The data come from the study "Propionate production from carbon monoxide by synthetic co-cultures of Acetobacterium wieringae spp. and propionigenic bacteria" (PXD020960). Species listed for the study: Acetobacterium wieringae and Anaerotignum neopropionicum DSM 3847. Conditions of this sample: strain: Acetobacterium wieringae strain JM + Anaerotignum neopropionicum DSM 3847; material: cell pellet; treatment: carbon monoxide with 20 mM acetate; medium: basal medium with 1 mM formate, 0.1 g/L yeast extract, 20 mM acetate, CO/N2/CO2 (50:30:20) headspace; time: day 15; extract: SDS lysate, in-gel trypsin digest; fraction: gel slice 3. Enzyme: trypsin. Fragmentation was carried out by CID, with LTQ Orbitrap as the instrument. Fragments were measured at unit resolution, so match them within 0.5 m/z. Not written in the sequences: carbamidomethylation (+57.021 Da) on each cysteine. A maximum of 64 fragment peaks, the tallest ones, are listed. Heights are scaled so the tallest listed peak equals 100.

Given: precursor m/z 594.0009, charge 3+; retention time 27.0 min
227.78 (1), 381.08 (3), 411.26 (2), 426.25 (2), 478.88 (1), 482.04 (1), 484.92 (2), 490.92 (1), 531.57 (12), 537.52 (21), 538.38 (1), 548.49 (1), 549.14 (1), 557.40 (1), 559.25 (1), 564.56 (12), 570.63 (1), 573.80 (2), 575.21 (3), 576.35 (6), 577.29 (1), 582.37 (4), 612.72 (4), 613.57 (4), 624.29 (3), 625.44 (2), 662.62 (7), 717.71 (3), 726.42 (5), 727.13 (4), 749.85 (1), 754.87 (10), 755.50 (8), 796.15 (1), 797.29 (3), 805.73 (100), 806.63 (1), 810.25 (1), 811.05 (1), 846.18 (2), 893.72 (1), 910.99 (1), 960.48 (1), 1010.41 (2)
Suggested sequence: AVTGQVEDEVKPIPLGK
Match confidence: confident, 99%
Modifications: none | Molecular formula: C79H134N20O26 | Precursor error: +1.7 ppm | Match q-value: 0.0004 | Neutral mass: 1778.981 Da | Stretches of unproven order: A1-V2, E7-K11, P12-K17
Fragment ions:
624.29,y6
612.72,y11^2
662.62,y12^2
726.42,y13^2
484.92,y13^3
754.87,y14^2
805.73,y15^2
537.52,y15^3
531.57,y15-18^3
846.18,y16-18^2
564.56,y16-18^3
1010.41,b10-18
625.44,y6 isotope